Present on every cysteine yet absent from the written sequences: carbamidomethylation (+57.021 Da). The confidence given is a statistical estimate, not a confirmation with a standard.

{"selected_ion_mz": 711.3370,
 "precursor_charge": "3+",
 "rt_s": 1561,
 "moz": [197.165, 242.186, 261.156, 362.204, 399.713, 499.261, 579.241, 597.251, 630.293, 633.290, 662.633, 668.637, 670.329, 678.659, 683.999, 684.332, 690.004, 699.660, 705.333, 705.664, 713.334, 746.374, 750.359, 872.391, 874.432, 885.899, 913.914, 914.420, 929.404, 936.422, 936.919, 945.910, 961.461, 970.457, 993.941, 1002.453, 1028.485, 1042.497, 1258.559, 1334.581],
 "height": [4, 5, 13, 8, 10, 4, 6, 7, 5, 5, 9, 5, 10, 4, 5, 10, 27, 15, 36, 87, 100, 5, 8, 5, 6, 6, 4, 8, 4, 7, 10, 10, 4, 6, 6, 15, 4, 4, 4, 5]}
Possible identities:
1. KLM[+15.9949]EDLQSEEDKGNHTNK (secure)
Formula: C86H142N26O35S; Precursor error: +1.9 ppm; Cleavages seen: 13 of 17; Taxon: Pristionchus pacificus; Precursor neutral mass: 2130.989 Da; Order taken from the database: E4-D5, E10-D11, G13-N14, N17-K18
Assigned peaks:
261.156  y2
362.204  y3
499.261  y4
670.329  y6
399.713  y7++
1042.497  y9
1258.559  y11
750.359  y13++
872.391  y15++
945.910  y16++
1002.453  y17++
668.637  y17+++
242.186  b2
633.290  b5
746.374  b6
874.432  b7
961.461  b8
1334.581  b11
885.899  b15++
936.422  b16++
913.914  y16-CH4SO++
970.457  y17-CH4SO++
993.941  y17-NH3++
690.004  p-CH4SO+++
705.333  p-H2O+++
705.664  p-NH3+++
914.420  y16-CH4SO++ M+1
936.919  b16++ M+1

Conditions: The study's record names Caenorhabditis briggsae and Pristionchus pacificus. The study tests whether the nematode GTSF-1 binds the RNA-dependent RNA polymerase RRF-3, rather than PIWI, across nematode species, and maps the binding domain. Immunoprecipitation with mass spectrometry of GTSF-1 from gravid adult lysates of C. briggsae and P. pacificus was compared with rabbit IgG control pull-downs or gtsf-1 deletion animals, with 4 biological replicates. Sample details: material: whole animals (gravid adults); genotype: wild type; treatment: IgG control (rabbit IgG); time: adult; extract: immunoprecipitation. Proteins were subjected to digestion with trypsin. Run on Q Exactive Plus, fragmented with HCD.